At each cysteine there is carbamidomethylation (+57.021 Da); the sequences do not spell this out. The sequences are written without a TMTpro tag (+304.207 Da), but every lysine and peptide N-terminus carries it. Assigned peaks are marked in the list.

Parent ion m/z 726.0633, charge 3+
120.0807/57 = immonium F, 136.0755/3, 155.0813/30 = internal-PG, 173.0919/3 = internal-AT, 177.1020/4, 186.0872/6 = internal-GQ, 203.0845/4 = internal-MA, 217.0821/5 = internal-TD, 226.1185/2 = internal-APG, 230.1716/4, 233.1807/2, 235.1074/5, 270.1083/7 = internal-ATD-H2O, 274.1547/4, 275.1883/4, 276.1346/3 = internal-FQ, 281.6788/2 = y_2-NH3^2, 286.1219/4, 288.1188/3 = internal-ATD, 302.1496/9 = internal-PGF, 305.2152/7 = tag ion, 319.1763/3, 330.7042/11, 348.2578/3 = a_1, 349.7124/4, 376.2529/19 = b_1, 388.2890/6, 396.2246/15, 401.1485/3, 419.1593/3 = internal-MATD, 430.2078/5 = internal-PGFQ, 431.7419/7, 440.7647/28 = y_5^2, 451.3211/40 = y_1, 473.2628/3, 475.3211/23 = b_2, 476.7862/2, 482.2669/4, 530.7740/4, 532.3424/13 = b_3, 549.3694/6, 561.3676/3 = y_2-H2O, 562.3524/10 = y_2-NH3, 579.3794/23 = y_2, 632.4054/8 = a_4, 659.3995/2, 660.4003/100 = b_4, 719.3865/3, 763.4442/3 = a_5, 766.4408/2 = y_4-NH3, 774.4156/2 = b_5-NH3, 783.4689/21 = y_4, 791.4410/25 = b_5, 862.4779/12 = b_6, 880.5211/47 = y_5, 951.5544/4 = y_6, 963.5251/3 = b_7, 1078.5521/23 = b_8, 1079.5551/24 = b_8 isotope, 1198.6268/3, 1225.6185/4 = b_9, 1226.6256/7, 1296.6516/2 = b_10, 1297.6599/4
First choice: AVGQMATDFAPGFQK
How sure: 99%
Modified residues: only the fixed ones
Chemical formula: C86[13C]14H156N20[15N]4O27S
Error: +1.7 ppm
Explained intensity: 84%
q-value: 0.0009
Source protein: Importin-5 (IPO5, O00410)
Location: 422-436
Protein's organism: Homo sapiens
Observed mass: 2175.168 Da
Specificity: one end was not made by the enzyme

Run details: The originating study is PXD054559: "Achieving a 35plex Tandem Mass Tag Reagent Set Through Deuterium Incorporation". The sample under study is from Homo sapiens. Digestion enzyme: trypsin. MS/MS fragmentation: HCD.